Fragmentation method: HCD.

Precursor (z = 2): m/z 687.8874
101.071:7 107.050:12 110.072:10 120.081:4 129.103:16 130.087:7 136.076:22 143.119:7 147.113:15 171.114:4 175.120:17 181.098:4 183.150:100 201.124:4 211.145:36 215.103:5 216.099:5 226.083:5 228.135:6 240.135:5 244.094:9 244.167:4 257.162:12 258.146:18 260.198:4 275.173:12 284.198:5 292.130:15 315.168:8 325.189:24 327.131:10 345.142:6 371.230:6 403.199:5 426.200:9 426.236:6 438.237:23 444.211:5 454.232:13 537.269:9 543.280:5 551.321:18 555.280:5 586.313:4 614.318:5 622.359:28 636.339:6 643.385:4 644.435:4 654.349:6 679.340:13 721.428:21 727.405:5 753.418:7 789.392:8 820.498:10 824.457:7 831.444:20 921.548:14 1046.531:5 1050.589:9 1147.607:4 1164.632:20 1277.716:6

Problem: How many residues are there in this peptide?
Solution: The peptide is 12 residues long.

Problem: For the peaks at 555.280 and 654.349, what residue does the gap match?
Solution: The match is valine (V): gap 99.069, residue mass 99.068.

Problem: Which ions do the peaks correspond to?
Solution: y(1) +K = 147.113, y(2) +Q = 275.173, y(3) +Y = 438.237, y(4) +L = 551.321, y(5) +A = 622.359, y(6) +V = 721.428, y(7) +V = 820.498, y(8) +T = 921.548, y(9) +E = 1050.589, y(10) +N = 1164.632, y(11) +L = 1277.716, b(2) +PL = 211.145, b(3) +N = 325.189, b(4) +E = 454.232, b(5) +T = 555.280, b(6) +V = 654.349, b(7) +V = 753.418, b(8) +A = 824.457, y(1)-H2O = 129.103, y(1)-NH3 = 130.087, y(2)-H2O = 257.162, y(2)-NH3 = 258.146, y(10)-NH3 = 1147.607, b(5)-H2O = 537.269, b(6)-H2O = 636.339, a(2) = 183.150, a(4) = 426.236, VA-CO internal = 143.119, VA internal = 171.114, TV internal = 201.124, NE-CO internal = 216.099, NE-H2O internal = 226.083, LN internal = 228.135, NE internal = 244.094, VAL internal = 284.198, YQ internal = 292.130, NET-H2O internal = 327.131, NET internal = 345.142, TVVA internal = 371.230, NETV internal = 444.211, imm. Q = 101.071, imm. Y = 136.076

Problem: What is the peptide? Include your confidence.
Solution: PLNETVVALYQK
Match probability: 99%
Runners-up: none